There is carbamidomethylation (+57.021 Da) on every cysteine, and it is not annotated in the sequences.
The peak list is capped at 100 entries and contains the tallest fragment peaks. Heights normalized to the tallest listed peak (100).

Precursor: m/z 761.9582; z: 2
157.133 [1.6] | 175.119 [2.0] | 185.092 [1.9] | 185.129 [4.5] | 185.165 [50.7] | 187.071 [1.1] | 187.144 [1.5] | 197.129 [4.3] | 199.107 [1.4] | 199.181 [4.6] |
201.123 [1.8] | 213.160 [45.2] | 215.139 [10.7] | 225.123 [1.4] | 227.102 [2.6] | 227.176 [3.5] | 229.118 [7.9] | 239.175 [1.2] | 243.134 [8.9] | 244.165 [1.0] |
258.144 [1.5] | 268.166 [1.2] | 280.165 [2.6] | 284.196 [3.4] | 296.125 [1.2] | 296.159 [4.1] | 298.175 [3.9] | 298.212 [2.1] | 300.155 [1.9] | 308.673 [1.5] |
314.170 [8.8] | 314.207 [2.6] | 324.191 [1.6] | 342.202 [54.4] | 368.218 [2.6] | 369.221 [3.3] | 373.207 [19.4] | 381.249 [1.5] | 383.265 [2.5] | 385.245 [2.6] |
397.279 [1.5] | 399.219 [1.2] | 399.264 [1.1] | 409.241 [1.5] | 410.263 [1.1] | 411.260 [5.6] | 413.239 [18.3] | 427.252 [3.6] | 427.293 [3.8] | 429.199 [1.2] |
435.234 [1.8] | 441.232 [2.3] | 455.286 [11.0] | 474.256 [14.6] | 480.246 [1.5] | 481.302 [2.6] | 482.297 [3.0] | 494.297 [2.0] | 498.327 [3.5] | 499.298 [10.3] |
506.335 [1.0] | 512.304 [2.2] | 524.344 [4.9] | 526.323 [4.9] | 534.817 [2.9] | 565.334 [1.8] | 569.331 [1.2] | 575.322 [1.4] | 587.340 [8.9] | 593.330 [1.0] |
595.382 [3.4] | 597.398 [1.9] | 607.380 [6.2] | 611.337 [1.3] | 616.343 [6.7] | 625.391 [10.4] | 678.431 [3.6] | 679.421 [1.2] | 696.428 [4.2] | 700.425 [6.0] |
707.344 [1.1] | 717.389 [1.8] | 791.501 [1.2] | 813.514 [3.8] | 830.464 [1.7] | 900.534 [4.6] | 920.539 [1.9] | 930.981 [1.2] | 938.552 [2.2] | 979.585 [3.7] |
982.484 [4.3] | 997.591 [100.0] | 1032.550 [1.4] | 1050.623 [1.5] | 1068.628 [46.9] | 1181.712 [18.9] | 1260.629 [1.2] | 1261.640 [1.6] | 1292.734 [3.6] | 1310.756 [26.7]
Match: LVEIAPSLILTPEK (confident, 99%)
Elemental formula: C71H123N15O21 | Theoretical neutral mass: 1521.9018 Da | Mass error: +0.0 ppm | Explained intensity: 84% | Cleavages seen: 10 of 13 | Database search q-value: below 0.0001 | Order not shown by the fragments: L1-V2, P12-K14
Fragment ions: 157.133: int IA-CO, 185.092: int PS, 185.129: int IA, 185.165: a2, 187.144: int LT-CO, 197.129: int LT-H2O, 199.107: int TP, 199.181: int LI-CO, 201.123: int SL, 213.160: b2, 215.139: int LT, 225.123: int EI-H2O, 227.102: int PE, 227.176: int LI, 229.118: int VE, 243.134: int EI, 258.144: y2-H2O, 280.165: int PSL-H2O, 296.159: int EIA-H2O, 298.175: int PSL, 314.170: int EIA, 314.207: a3, 324.191: b3-H2O, 342.202: b3, 373.207: y3, 411.260: int PSLI, 413.239: int VEIA, 427.293: a4, 441.232: int LTPE, 455.286: b4, 474.256: y4, 498.327: a5, 499.298: y9++, 524.344: int PSLIL, 526.323: b5, 534.817: y10++, 569.331: y5-H2O, 587.340: y5, 625.391: int PSLILT, 700.425: y6, 813.514: y7, 900.534: y8, 979.585: y9-H2O, 997.591: y9, 1050.623: y10-H2O, 1068.628: y10, 1181.712: y11, 1292.734: y12-H2O, 1310.756: y12
Probably co-isolated: GEIELPYEEAVFK (2+, m/z 762.38): 187.071: b2, 300.155: b3, 429.199: b4, 593.330: y5, 982.484: y8

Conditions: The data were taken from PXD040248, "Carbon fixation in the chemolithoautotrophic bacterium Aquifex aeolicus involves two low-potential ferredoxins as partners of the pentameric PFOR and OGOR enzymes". Organism: Aquifex aeolicus. The sample: strain: VF5; material: cells; medium: SME mineral medium with H2/CO2 and thiosulfate; time: late exponential phase; extract: soluble fraction. Enzyme: trypsin. Acquisition: HCD on Q Exactive.